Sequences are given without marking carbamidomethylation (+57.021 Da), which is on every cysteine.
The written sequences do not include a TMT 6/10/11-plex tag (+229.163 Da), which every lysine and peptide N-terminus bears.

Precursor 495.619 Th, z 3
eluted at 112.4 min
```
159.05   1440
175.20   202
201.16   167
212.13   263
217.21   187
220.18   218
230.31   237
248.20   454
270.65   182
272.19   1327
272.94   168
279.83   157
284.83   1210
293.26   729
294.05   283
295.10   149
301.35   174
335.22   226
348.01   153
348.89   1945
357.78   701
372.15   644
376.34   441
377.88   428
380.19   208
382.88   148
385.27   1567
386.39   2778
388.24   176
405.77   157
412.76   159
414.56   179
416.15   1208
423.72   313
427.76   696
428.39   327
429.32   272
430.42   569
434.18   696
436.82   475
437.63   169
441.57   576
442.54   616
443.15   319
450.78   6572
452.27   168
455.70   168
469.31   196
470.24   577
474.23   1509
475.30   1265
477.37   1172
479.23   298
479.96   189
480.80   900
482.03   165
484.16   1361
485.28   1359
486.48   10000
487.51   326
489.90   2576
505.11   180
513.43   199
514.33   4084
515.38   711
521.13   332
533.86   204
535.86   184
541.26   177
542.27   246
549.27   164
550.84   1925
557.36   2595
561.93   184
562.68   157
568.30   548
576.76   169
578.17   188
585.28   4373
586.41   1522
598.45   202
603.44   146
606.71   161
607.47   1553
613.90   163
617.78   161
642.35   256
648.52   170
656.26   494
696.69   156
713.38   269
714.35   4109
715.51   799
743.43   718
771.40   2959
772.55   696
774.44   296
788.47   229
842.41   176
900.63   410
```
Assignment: AALTQWAELPR (99%)
Modifications: only the fixed ones | Formula: C65[13C]4H110N17[15N]O18 | Theoretical neutral mass: 1483.8350 Da | Bond coverage: 7 of 10 | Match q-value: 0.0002 | Taxon: Paratrimastix pyriformis | Order not shown by the fragments: A1-A2, L3-Q5
Fragment matches:
imm W: 159.05
y(1): 175.20
y(2): 272.19
y(5)^2: 293.26
b(5)-18^2: 348.89
b(5)^2: 357.78
b(2): 372.15
y(3): 385.27
y(6)^2: 386.39
b(7)-18^2: 477.37
b(7)^2: 486.48
p-18^3: 489.90
y(4): 514.33
y(4)+i: 515.38
b(8)^2: 550.84
y(9)^2: 557.36
y(5): 585.28
b(9)^2: 607.47
b(5): 714.35
b(5)+i: 715.51
y(6): 771.40
y(6)+i: 772.55
b(6): 900.63

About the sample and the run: Sample origin: Paratrimastix pyriformis. Experimental condition: material: cells; tmt channels: differential centrifugation subcellular fractions (LOPIT). The digestion used trypsin. Data were collected with CID fragmentation on Orbitrap Fusion. Expect fragment mass errors of up to 0.5 m/z.